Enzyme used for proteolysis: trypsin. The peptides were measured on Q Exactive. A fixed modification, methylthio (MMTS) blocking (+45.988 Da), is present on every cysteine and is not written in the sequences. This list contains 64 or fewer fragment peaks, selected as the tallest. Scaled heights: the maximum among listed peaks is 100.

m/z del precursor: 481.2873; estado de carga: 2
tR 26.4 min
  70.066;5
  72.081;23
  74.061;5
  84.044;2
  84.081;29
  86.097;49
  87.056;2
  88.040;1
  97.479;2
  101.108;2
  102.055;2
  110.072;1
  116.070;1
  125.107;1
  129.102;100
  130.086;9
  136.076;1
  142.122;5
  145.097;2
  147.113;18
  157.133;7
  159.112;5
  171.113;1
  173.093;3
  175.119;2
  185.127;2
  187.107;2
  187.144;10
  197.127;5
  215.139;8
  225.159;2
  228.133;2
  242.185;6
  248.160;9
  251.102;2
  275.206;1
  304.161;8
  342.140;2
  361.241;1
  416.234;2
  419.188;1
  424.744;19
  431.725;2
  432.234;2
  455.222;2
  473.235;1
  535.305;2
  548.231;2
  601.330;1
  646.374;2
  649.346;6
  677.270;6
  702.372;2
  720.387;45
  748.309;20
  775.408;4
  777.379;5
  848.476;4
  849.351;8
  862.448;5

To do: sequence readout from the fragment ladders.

A neutral mass of 960.560 Da follows from the precursor at m/z 481.2873 with charge 2+.

Here is the y series, read from the C-terminus and starting from water plus a proton (19.018):
y1 147.113: +128.095 = K
y2 248.160: +101.047 = T
y3 361.241: +113.081 = L/I
y5 535.305: +174.064 = maybe S + S
y6 649.346: +114.041 = N
y7 720.387: +71.041 = A
y8 848.476: +128.089 = K
Last y ion to MH+: 113.09 = L/I

Reading from the N-terminal end, the b series starts at a proton (1.007):
b2 242.185: +241.178 = possibly K + L/I
b ion 601.330: +359.145 = unidentified residues
Gap between the last b ion and the whole peptide (MH+, less water): 342.23 = unidentified residues

Reading, N- to C-terminus: LKAN<174.064>LTK (unresolved stretches are given as masses). I and L are not distinguished.

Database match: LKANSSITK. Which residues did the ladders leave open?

174.064 Da is SS, whose residues add up to 174.064.
Its calculated mass is 960.560 Da, and the precursor gives 960.560.

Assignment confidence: 0.99
Peak identities: 129.102 is y1-H2O, 86.097 is imm(L/I), 720.387 is y7, 84.081 is imm(K-NH3), 424.744 is y8++, 147.113 is y1, 248.160 is y2, 130.086 is y1-NH3, 242.185 is b2, 649.346 is y6, 74.061 is imm(T), 848.476 is y8, 416.234 is y8-NH3++, 87.056 is imm(N), 702.372 is y7-H2O, 535.305 is y5, 225.159 is b2-NH3, 101.108 is imm(K), 601.330 is b6, 361.241 is y3